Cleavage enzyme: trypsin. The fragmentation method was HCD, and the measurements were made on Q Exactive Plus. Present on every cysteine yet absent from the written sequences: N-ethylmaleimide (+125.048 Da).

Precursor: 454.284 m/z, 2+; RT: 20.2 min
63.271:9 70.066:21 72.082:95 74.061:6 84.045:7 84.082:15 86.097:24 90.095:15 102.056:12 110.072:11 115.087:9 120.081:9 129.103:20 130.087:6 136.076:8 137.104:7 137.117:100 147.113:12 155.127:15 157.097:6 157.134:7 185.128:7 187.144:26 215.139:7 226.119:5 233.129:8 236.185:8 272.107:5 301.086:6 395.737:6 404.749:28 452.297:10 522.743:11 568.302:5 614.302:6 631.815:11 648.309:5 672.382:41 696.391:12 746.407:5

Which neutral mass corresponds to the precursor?
906.553 Da, the result of (m/z minus 1.00728) times 2.

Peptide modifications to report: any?
Yes, it carries a heavy SILAC label on K2 and a heavy SILAC label on K8.

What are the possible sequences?
VK[Label:13C(6)15N(2)]GYPTVK[Label:13C(6)15N(2)]
Estimated confidence: 99%

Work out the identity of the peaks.
immonium P 70.07 | immonium V 72.08 | immonium T 74.06 | immonium Y 136.08 | y1-H2O 137.12 | y1 155.13 | b2 236.19 | y7 2+ 404.75 | y4 452.30 | y6 672.38

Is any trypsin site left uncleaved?
Zero missed sites.